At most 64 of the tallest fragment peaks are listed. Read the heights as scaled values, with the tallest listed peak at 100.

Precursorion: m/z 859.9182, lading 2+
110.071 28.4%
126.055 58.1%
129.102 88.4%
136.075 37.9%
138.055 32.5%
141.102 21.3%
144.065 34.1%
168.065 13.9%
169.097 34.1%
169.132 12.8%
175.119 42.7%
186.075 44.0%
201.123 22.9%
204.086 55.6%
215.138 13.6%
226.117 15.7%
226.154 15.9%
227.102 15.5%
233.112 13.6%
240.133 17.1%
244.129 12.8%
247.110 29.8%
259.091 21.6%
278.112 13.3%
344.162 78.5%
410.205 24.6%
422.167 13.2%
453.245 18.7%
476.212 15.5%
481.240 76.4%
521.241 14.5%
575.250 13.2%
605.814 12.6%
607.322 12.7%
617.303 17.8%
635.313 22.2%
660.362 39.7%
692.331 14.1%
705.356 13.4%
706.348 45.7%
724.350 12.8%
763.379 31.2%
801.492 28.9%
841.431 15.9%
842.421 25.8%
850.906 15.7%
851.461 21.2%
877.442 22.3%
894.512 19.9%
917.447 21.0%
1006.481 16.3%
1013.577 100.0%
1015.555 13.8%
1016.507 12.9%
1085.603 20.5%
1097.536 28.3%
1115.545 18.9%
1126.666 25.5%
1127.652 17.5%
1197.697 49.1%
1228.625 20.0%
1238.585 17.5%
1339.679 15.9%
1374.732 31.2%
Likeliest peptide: APPSGAPGAGPGPTIEEVD (firm, 99%)
Modifications: none
Elemental formula: C74H115N19O28
Bonds covered: 10 of 18
Neutral mass: 1717.822 Da
Stretches of unproven order: A1-P2, P3-G5, P7-G8, P11-G12, P13-T14, V18-D19
Ion assignments:
- a2, 141.102
- b2, 169.097
- GAP internal, 226.117
- y2, 233.112
- b5, 410.205
- a6, 453.245
- b6, 481.240
- a8, 607.322
- b8-H2O, 617.303
- b8, 635.313
- b9, 706.348
- b10, 763.379
- b11-H2O, 842.421
- precursor-H2O^2, 850.906
- b12, 917.447
- b14-H2O, 1097.536
- b14, 1115.545
- b15, 1228.625
- y13, 1238.585

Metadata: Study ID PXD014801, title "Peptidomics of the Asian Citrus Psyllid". Source organism: Diaphorina citri. The analysis was done without digesting the sample with a protease. These spectra were measured on Orbitrap Fusion Lumos.